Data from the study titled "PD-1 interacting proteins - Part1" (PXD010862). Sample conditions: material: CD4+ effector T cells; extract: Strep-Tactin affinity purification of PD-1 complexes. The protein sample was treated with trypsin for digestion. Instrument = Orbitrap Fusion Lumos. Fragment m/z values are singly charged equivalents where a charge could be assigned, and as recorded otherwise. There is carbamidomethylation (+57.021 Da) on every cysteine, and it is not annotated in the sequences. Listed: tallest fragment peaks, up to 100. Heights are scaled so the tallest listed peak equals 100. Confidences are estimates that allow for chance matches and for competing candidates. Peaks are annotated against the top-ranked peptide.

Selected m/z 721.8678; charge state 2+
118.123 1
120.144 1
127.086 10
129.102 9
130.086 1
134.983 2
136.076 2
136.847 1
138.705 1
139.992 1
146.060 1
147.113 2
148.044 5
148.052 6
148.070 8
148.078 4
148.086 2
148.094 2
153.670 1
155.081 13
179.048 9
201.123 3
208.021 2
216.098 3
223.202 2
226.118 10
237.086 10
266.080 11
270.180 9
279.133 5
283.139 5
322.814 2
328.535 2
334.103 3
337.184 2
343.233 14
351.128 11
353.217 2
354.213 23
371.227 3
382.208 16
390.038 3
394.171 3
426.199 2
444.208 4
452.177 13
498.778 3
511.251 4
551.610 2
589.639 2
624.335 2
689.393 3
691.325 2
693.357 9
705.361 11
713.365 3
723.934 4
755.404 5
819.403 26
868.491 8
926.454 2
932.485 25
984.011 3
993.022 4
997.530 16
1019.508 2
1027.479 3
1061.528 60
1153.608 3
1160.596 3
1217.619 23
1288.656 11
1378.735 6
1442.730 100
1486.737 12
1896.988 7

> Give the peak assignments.
127.086 → a2
129.102 → y1-H2O
130.086 → y1-NH3
147.113 → y1
155.081 → b2
226.118 → b3
283.139 → b4
343.233 → y3
354.213 → a5
382.208 → b5
444.208 → int(ELNS)
511.251 → b6
624.335 → b7
693.357 → y13++
705.361 → y6
755.404 → y7-CH4SO
819.403 → y7
868.491 → y8-CH4SO
932.485 → y8
997.530 → y9-CH4SO
1061.528 → y9
1160.596 → y10
1217.619 → y11
1288.656 → y12
1442.730 → precursor

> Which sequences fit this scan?
GPAGVELNSM[Oxidation]QPVK (99%)

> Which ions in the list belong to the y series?
y1, y3, y6, y7, y8, y9, y10, y11, y12 and y13.

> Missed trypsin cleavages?
None present.

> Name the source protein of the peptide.
Solute carrier family 2, facilitated glucose transporter member 3 (Slc2a3, P32037), residues 474 to 487.

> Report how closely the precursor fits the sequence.
The expected m/z is 721.8690, making the error -1.7 ppm.